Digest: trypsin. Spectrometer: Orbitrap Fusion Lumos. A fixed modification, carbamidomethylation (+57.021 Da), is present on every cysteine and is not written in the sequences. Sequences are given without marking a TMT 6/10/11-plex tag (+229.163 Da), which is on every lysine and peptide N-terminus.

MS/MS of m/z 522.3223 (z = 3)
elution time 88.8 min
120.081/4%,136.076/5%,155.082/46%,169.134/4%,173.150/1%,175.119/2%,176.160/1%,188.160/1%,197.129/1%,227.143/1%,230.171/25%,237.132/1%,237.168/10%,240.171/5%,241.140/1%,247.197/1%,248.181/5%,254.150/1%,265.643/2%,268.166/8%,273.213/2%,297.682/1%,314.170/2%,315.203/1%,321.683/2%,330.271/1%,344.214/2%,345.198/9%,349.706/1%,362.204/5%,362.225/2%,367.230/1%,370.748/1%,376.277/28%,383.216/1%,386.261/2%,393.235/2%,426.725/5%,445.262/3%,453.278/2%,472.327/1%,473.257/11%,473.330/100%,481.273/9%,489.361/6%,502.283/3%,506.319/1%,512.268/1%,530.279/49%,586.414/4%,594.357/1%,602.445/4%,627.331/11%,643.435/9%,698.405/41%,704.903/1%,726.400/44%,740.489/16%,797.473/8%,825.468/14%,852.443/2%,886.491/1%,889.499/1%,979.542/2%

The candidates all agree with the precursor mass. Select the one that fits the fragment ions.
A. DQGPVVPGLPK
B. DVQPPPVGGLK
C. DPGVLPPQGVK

A, peptide DQGPVVPGLPK. b and y ions that find a matching peak: 14 for A, 3 for B and 2 for C.

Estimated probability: 0.99
Fragment matches: int. GP 155.082, int. PV-CO 169.134, int. PV 197.129, tag ion 230.171, y2++ 237.168, int. GPV 254.150, int. PGL 268.166, b1 345.198, y5++ 370.748, y1 376.277, a2 445.262, b2 473.257, y2 473.330, a3 502.283, b3-H2O 512.268, b3 530.279, y3 586.414, b4 627.331, y4 643.435, a5 698.405, b5 726.400, y5 740.489, a6 797.473, b6 825.468, b8 979.542